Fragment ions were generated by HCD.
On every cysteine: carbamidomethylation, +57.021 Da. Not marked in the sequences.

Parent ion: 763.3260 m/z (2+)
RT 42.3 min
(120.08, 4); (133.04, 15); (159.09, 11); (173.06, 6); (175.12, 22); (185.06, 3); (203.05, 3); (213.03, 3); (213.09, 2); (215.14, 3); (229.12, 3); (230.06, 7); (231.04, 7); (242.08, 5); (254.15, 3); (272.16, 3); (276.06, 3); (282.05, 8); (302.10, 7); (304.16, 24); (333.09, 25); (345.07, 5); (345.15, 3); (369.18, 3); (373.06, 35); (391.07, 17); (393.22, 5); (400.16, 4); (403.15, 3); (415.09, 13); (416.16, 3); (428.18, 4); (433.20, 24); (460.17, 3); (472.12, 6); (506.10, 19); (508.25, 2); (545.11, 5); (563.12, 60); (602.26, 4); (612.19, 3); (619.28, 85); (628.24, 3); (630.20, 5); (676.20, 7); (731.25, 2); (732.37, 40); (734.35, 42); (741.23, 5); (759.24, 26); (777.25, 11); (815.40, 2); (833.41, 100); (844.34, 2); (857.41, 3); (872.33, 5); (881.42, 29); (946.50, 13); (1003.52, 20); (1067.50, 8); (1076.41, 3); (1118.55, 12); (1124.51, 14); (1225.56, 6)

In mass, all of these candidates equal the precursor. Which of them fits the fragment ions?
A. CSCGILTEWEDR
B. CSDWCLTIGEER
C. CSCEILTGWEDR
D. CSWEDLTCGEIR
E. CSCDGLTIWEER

E, CSCDGLTIWEER. Matched b and y ion counts: 2 for A, 3 for B, 2 for C, 1 for D and 9 for E.

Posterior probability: 0.99
Peak annotations: 833.41 = y6, 619.28 = y4, 732.37 = y5, 333.09 = int CDG, 433.20 = y3, 304.16 = y2, 175.12 = y1, 1003.52 = y8, 133.04 = a1, 946.50 = y7, 1118.55 = y9, 159.09 = imm. W, 230.06 = b2-H2O, 602.26 = y4-NH3, 215.14 = int LT, 276.06 = int CD, 272.16 = int GLT, 254.15 = int GLT-H2O, 815.40 = y6-H2O
Looks chimeric with: DGETGWFPEDFAR [z=2] - 173.06 = b2, 302.10 = b3, 393.22 = y3, 403.15 = b4, 460.17 = b5, 508.25 = y4, 734.35 = y6, 881.42 = y7, 1067.50 = y8, 1124.51 = y9, 1225.56 = y10